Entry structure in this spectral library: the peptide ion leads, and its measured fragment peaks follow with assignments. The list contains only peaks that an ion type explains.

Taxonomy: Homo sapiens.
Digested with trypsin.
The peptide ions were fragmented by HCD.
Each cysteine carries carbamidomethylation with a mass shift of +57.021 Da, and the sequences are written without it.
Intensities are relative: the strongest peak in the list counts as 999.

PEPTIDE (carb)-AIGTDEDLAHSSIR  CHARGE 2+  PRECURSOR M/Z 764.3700
productMz: 175.118, ab: 777, id: y1 / productMz: 228.134, ab: 319, id: b2 / productMz: 285.156, ab: 296, id: b3 /
productMz: 462.265, ab: 523, id: y4 / productMz: 514.261, ab: 227, id: y9++ / productMz: 599.323, ab: 638, id: y5 /
productMz: 641.799, ab: 306, id: y12-H2O++ / productMz: 650.805, ab: 646, id: y12++ / productMz: 670.361, ab: 745, id: y6 /
productMz: 707.352, ab: 564, id: y13++ / productMz: 755.857, ab: 195, id: precursor-NH3++ / productMz: 783.438, ab: 481, id: y7 /
productMz: 898.480, ab: 350, id: y8 / productMz: 1027.501, ab: 402, id: y9 / productMz: 1142.539, ab: 510, id: y10 /
productMz: 1243.606, ab: 540, id: y11 / productMz: 1282.585, ab: 181, id: y12-H2O / productMz: 1300.605, ab: 999, id: y12
Posterior probability: 99%

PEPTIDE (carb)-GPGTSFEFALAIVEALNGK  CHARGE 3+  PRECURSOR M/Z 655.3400
productMz: 120.080, ab: 409, id: F immonium / productMz: 129.102, ab: 102, id: y1-H2O / productMz: 147.113, ab: 102, id: y1 /
productMz: 155.081, ab: 61, id: internal PG / productMz: 157.133, ab: 162, id: internal AL-CO / productMz: 185.128, ab: 109, id: internal AL /
productMz: 185.164, ab: 146, id: internal IV-CO / productMz: 198.087, ab: 111, id: b2 / productMz: 201.086, ab: 140, id: internal EA /
productMz: 201.122, ab: 125, id: internal VE-CO / productMz: 204.133, ab: 203, id: y2 / productMz: 213.159, ab: 96, id: internal IV /
productMz: 228.133, ab: 47, id: internal LN / productMz: 229.118, ab: 158, id: internal VE / productMz: 255.107, ab: 54, id: b3 /
productMz: 256.128, ab: 130, id: internal PGT / productMz: 300.154, ab: 191, id: internal VEA / productMz: 301.149, ab: 175, id: y3-NH3 /
productMz: 318.176, ab: 493, id: y3 / productMz: 356.153, ab: 57, id: b4 / productMz: 413.238, ab: 116, id: y8-H2O++ /
productMz: 414.234, ab: 105, id: y4-NH3 / productMz: 431.259, ab: 272, id: y4 / productMz: 502.297, ab: 498, id: y5 /
productMz: 613.325, ab: 136, id: y6-H2O / productMz: 619.265, ab: 273, id: internal PGTSFE / productMz: 631.337, ab: 792, id: y6 /
productMz: 713.374, ab: 107, id: y7-NH3 / productMz: 730.406, ab: 999, id: y7 / productMz: 826.464, ab: 49, id: y8-NH3 /
productMz: 843.487, ab: 536, id: y8 / productMz: 848.355, ab: 50, id: b8-H2O / productMz: 866.364, ab: 48, id: b8 /
productMz: 914.528, ab: 450, id: y9 / productMz: 919.390, ab: 140, id: b9-H2O / productMz: 937.397, ab: 102, id: b9 /
productMz: 1027.606, ab: 60, id: y10
Posterior probability: 99%

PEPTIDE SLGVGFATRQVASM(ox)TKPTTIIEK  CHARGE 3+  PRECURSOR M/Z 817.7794
productMz: 129.102, ab: 284, id: y1-H2O / productMz: 130.086, ab: 120, id: y1-NH3 / productMz: 147.112, ab: 238, id: y1 /
productMz: 173.128, ab: 999, id: a2 / productMz: 201.123, ab: 454, id: b2 / productMz: 230.150, ab: 53, id: a3 /
productMz: 240.134, ab: 61, id: b3-H2O / productMz: 258.144, ab: 879, id: b3 / productMz: 276.155, ab: 310, id: y2 /
productMz: 329.217, ab: 235, id: a4 / productMz: 357.210, ab: 136, id: b4 / productMz: 389.238, ab: 131, id: y3 /
productMz: 396.228, ab: 63, id: b5-H2O / productMz: 751.075, ab: 221, id: y21+++ / productMz: 788.766, ab: 110, id: y22+++ /
productMz: 796.446, ab: 387, id: precursor-CH4SO+++ / productMz: 796.779, ab: 621, id: precursor-CH4SO+++ isotope / productMz: 801.472, ab: 498, id: y7 /
productMz: 811.782, ab: 114, id: precursor-H2O+++ / productMz: 910.494, ab: 119, id: y16++ / productMz: 946.021, ab: 208, id: y17++ /
productMz: 1019.551, ab: 148, id: y18++ / productMz: 1032.051, ab: 167, id: b20++ / productMz: 1048.063, ab: 618, id: y19++ /
productMz: 1089.092, ab: 170, id: y20-NH3++ / productMz: 1094.106, ab: 157, id: y21-CH4SO++ / productMz: 1126.107, ab: 629, id: y21++
Posterior probability: 99%

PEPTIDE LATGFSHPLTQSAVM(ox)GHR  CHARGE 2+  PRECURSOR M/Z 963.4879
productMz: 110.072, ab: 95, id: H immonium / productMz: 120.081, ab: 29, id: F immonium / productMz: 175.119, ab: 171, id: y1 /
productMz: 185.129, ab: 25, id: b2 / productMz: 225.098, ab: 74, id: internal SH / productMz: 369.200, ab: 61, id: y3 /
productMz: 452.236, ab: 31, id: y4-CH4SO / productMz: 462.271, ab: 36, id: a5 / productMz: 490.267, ab: 21, id: b5 /
productMz: 516.235, ab: 20, id: y4 / productMz: 559.288, ab: 71, id: b6-H2O / productMz: 577.297, ab: 21, id: b6 /
productMz: 606.812, ab: 36, id: y11++ / productMz: 643.341, ab: 35, id: y12-CH4SO++ / productMz: 666.337, ab: 69, id: y12-H2O++ /
productMz: 675.341, ab: 100, id: y12++ / productMz: 686.364, ab: 277, id: a7 / productMz: 696.348, ab: 240, id: b7-H2O /
productMz: 709.375, ab: 22, id: y7-CH4SO / productMz: 714.358, ab: 410, id: b7 / productMz: 718.857, ab: 58, id: y13++ /
productMz: 773.372, ab: 69, id: y7 / productMz: 788.903, ab: 68, id: y15-CH4SO++ / productMz: 820.901, ab: 24, id: y15++ /
productMz: 837.430, ab: 21, id: y8-CH4SO / productMz: 839.428, ab: 59, id: y16-CH4SO++ / productMz: 871.427, ab: 106, id: y16++ /
productMz: 901.432, ab: 32, id: y8 / productMz: 924.490, ab: 82, id: b9 / productMz: 931.488, ab: 999, id: precursor-CH4SO++ /
productMz: 938.478, ab: 64, id: y9-CH4SO / productMz: 954.484, ab: 109, id: precursor-H2O++ / productMz: 954.982, ab: 156, id: precursor-NH3++ /
productMz: 1002.478, ab: 61, id: y9 / productMz: 1115.557, ab: 33, id: y10 / productMz: 1148.618, ab: 690, id: y11-CH4SO /
productMz: 1153.602, ab: 31, id: b11 / productMz: 1195.591, ab: 27, id: y11-NH3 / productMz: 1212.617, ab: 745, id: y11 /
productMz: 1285.670, ab: 35, id: y12-CH4SO / productMz: 1349.678, ab: 69, id: y12 / productMz: 1372.709, ab: 60, id: y13-CH4SO /
productMz: 1382.741, ab: 54, id: a14 / productMz: 1410.743, ab: 22, id: b14 / productMz: 1436.703, ab: 28, id: y13
Posterior probability: 99%

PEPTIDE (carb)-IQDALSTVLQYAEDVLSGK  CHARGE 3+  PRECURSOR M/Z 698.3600
productMz: 129.102, ab: 892, id: a1 / productMz: 136.075, ab: 348, id: Y immonium / productMz: 157.096, ab: 325, id: b1 /
productMz: 201.123, ab: 111, id: internal LS / productMz: 204.133, ab: 229, id: y2 / productMz: 235.107, ab: 91, id: internal YA /
productMz: 242.149, ab: 448, id: internal LQ / productMz: 244.092, ab: 404, id: internal QD / productMz: 268.128, ab: 82, id: b2-NH3 /
productMz: 270.144, ab: 141, id: internal STV-H2O / productMz: 285.155, ab: 209, id: b2 / productMz: 288.154, ab: 110, id: internal STV /
productMz: 291.165, ab: 675, id: y3 / productMz: 300.154, ab: 118, id: internal DAL / productMz: 315.129, ab: 341, id: internal QDA /
productMz: 383.152, ab: 139, id: b3-NH3 / productMz: 387.184, ab: 90, id: internal DALS / productMz: 400.180, ab: 525, id: b3 /
productMz: 404.249, ab: 444, id: y4 / productMz: 428.211, ab: 174, id: internal QDAL / productMz: 454.192, ab: 99, id: b4-NH3 /
productMz: 471.217, ab: 799, id: b4 / productMz: 479.173, ab: 87, id: internal YAED / productMz: 503.317, ab: 285, id: y5 /
productMz: 546.270, ab: 145, id: y10-H2O++ / productMz: 584.302, ab: 381, id: b5 / productMz: 618.343, ab: 296, id: y6 /
productMz: 729.373, ab: 117, id: y7-H2O / productMz: 747.386, ab: 480, id: y7 / productMz: 818.420, ab: 821, id: y8 /
productMz: 853.439, ab: 124, id: b8-H2O / productMz: 981.483, ab: 999, id: y9 / productMz: 1091.533, ab: 105, id: y10-H2O /
productMz: 1092.519, ab: 359, id: y10-NH3 / productMz: 1109.542, ab: 403, id: y10 / productMz: 1222.623, ab: 427, id: y11 /
productMz: 1321.691, ab: 90, id: y12
Posterior probability: 99%